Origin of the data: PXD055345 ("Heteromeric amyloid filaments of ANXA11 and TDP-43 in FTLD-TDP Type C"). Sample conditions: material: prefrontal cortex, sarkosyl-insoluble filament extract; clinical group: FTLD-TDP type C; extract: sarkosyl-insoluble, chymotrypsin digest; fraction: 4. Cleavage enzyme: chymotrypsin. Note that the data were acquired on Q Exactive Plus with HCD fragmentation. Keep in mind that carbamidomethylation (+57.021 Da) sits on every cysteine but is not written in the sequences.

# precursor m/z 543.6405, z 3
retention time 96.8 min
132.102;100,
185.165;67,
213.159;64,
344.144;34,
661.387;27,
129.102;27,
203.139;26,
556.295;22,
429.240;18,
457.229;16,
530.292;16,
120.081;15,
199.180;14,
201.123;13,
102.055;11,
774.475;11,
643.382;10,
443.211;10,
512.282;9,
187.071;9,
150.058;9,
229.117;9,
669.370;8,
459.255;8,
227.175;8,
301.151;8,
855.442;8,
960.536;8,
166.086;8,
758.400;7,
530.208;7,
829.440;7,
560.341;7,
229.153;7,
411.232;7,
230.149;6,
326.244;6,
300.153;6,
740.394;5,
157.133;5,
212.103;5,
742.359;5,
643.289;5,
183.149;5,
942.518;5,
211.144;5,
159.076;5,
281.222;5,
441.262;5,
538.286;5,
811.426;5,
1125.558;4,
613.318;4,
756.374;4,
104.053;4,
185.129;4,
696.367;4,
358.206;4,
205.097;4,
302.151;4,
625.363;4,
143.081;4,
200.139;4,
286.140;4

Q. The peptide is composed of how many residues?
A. Residue count: 16.

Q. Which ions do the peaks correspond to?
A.
132.102: y1+ +L
203.139: y2+ +A
560.341: y6+
661.387: y7+ +T
774.475: y8+ +I
960.536: y10+ +GE
213.159: b2+ +VL
326.244: b3+ +I
441.262: b4+ +D
556.295: b5+ +D
669.370: b6+ +I
855.442: b8+ +GE
185.129: y2-H2O+
643.382: y7-H2O+
942.518: y10-H2O+
538.286: b5-H2O+
740.394: b15-H2O++
185.165: a2+
143.081: int(AA)
159.076: int(GT)
187.071: int(GE)
199.180: int(LI-CO)
201.123: int(ID-CO)
227.175: int(LI)
229.117: int(ID)
230.149: int(TK)
286.140: int(DIG)
300.153: int(IGE)
301.151: int(GTAA)
344.144: int(IDD)
358.206: int(KGTA)
457.229: int(LIDD)
102.055: immonium E

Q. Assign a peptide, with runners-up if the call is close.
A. VLIDDIGEITKGTAAL
Chance of being right: 0.99

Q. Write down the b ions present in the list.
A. b2, b3, b4, b5, b6 and b8.

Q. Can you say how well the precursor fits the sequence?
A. The mass error is -2.2 ppm, as the calculated m/z is 543.6417.

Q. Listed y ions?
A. y1, y2, y6, y7, y8 and y10.